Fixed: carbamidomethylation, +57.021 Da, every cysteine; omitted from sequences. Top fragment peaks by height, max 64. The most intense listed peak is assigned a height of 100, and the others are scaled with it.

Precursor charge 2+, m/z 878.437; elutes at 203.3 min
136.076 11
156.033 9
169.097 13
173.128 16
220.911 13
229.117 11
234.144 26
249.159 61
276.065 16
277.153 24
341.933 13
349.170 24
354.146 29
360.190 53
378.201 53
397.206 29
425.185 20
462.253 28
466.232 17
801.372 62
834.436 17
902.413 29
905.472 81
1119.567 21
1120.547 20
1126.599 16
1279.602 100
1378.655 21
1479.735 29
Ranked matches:
- LYTVCDVALCVIN[Deamidated]SK (confident)
Share of listed intensity explained: 63% | Species: Homo sapiens | Measured neutral mass: 1754.859 Da
Peak assignments: 136.08 is immonium Y, 229.12 is int. IN[Deamidated], 234.14 is y(2), 249.16 is a(2), 276.07 is int. CD, 277.15 is b(2), 349.17 is y(3), 360.19 is b(3)-H2O, 378.20 is b(3), 462.25 is y(4), 834.44 is y(7), 905.47 is y(8), 1119.57 is y(10), 1279.60 is y(11), 1378.66 is y(12)

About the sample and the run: The biological source of the sample is Homo sapiens. Conditions of this sample: strain: K562; treatment: none (nuclear proteome); extract: nuclear extract, FASP digest; method: label-free, SAX fractionation; fraction: SAX pH 6. Enzymatic digestion was performed using trypsin. The fragmentation method was HCD.